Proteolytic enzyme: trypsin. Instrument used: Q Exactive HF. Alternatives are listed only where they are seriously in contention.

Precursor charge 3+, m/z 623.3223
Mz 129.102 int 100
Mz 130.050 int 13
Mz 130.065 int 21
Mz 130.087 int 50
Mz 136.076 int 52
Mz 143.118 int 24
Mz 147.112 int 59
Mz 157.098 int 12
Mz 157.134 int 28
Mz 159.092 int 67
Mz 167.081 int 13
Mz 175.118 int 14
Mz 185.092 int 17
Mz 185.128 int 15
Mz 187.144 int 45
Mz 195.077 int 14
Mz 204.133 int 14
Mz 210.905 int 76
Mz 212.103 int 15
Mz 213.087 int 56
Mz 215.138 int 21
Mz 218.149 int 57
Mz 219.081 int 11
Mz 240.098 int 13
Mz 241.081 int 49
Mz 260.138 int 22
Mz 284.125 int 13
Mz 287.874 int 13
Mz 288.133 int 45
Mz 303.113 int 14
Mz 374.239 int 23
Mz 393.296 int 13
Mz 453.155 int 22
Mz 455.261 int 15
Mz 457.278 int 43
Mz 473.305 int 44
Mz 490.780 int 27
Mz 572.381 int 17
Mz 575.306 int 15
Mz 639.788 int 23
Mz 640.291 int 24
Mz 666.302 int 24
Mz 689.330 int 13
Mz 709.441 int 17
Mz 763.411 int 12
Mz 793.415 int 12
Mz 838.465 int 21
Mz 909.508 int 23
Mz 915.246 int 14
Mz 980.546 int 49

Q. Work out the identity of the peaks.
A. 147.112 y1 +K; 218.149 y2 +A; 374.239 y4 +GV; 473.305 y5 +V; 572.381 y6 +V; 709.441 y7 +H; 838.465 y8 +E; 909.508 y9 +A; 455.261 y9++; 980.546 y10 +A; 490.780 y10++; 129.102 y1-H2O; 130.087 y1-NH3; 575.306 y11-NH3++; 240.098 b2-H2O; 241.081 b2-NH3; 639.788 b11-H2O++; 640.291 b11-NH3++; 689.330 b12-H2O++; 157.098 internal-VG; 187.144 internal-TL-CO; 215.138 internal-TL; 260.138 internal-TW-CO; 288.133 internal-TW; 159.092 immonium W

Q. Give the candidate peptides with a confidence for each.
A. QEETLTWAAEHVVGVAK, almost certain, 99%

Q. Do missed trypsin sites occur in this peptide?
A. No.